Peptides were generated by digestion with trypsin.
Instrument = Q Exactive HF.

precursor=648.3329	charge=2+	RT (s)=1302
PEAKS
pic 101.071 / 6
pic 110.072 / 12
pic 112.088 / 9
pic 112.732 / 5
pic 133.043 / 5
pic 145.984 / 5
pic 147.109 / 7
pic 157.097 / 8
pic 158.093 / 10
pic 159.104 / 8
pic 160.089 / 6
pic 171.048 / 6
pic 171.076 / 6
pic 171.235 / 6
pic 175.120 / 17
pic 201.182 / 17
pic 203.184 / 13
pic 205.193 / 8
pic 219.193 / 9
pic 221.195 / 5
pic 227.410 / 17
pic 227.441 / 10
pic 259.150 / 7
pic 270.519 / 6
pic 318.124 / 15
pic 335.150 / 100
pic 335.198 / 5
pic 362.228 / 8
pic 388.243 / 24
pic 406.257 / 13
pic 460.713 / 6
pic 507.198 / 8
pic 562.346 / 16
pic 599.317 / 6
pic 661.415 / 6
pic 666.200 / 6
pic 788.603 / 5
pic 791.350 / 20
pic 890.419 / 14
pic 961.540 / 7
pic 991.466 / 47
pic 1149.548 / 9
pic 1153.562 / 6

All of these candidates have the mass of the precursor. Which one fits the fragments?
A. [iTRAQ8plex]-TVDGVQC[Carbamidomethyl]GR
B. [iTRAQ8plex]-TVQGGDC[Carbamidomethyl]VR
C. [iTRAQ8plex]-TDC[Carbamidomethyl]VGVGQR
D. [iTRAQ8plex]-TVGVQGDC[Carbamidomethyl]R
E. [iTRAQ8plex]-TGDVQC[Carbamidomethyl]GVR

Answer: D ([iTRAQ8plex]-TVGVQGDC[Carbamidomethyl]R). Matched ions (b and y): 4 for A, 4 for B, 3 for C, 9 for D and 3 for E.

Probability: 99%
Assignments:
y1 175.120
y2 335.150
y4 507.198
y7 791.350
y8 890.419
b1 406.257
b3 562.346
b4 661.415
b7 961.540
y1-NH3 158.093
y2-NH3 318.124
int VG 157.097
imm. Q 101.071
imm. R-NH3 112.088
imm. C(cam) 133.043